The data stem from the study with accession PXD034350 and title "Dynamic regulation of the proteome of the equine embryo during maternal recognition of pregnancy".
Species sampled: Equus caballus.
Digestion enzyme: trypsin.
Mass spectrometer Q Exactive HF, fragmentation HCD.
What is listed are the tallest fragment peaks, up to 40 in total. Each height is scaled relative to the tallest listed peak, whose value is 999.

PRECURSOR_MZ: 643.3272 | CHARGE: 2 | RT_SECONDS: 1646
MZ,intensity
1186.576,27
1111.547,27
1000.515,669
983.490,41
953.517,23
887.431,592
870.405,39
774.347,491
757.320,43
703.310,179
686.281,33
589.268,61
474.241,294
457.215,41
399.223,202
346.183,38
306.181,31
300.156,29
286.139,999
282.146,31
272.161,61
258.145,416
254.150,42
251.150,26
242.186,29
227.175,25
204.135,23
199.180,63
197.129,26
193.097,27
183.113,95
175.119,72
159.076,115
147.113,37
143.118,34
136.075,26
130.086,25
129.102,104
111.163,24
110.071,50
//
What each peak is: {"175.119": "y(1)", "199.180": "internal II-CO", "227.175": "internal II", "258.145": "a(2)", "272.161": "internal E[+57.0215]I-CO", "282.146": "internal E[+57.0215]I-H2O", "286.139": "b(2)", "300.156": "internal E[+57.0215]I", "346.183": "y(3)", "399.223": "b(3)", "457.215": "y(4)-NH3", "474.241": "y(4)", "589.268": "y(5)", "686.281": "y(6)-NH3", "703.310": "y(6)", "757.320": "y(7)-NH3", "774.347": "y(7)", "870.405": "y(8)-NH3", "887.431": "y(8)", "983.490": "y(9)-NH3", "1000.515": "y(9)", "1111.547": "b(10)", "1186.576": "y(10)"}
Peptide call: VE[+57.0215]IIANDQGNR, probability 0.75 / VE[+57.0215]ILANDQGNR, probability 0.05 / [+57.0215]-VEIIANDQGNR, probability 0.05
Neutral mass: 1284.640 Da